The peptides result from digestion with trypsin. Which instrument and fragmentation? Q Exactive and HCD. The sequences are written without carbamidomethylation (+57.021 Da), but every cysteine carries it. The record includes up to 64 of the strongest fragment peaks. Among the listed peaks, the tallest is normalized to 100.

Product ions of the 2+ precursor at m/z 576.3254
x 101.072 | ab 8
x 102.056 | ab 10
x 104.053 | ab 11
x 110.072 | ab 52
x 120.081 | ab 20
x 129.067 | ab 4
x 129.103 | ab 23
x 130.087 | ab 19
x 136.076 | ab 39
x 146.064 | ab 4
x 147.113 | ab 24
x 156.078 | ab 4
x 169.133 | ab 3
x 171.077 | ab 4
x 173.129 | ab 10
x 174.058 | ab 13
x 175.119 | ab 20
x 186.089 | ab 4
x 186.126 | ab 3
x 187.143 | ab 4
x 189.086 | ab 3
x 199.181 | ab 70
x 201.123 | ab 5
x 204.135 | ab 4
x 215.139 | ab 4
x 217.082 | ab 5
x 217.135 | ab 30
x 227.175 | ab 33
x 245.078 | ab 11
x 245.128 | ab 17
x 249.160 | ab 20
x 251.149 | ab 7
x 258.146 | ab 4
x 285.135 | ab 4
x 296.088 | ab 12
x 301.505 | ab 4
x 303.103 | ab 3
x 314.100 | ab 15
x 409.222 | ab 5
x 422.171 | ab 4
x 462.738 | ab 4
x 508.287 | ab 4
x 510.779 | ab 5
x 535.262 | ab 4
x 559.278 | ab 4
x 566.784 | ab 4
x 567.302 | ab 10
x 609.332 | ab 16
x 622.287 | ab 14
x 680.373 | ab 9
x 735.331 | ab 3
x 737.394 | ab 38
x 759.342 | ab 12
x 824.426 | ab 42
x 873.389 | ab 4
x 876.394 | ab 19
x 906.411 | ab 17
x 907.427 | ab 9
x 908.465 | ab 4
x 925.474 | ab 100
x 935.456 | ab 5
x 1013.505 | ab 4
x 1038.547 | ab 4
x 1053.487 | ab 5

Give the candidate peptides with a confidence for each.
  LLTSGATVYAR, secure, 99%

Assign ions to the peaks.
101.07 (int GA-CO); 129.07 (int GA); 136.08 (Imm-Y); 171.08 (int TS-H2O); 173.13 (int TV-CO); 175.12 (y1); 187.14 (int LT-CO); 189.09 (int TS); 199.18 (a2); 201.12 (int TV); 215.14 (int LT); 227.18 (b2); 409.22 (y3); 508.29 (y4); 510.78 (y10-H2O++); 609.33 (y5); 680.37 (y6); 737.39 (y7); 824.43 (y8); 925.47 (y9)

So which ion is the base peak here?
Ion: y9. m/z: 925.474. Corresponds to the last 9 residues (TSGATVYAR), charge 1+.

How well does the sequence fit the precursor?
The m/z should be 576.3246 in theory, so the error is +1.4 ppm.

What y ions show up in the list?
y1, y3, y4, y5, y6, y7, y8 and y9.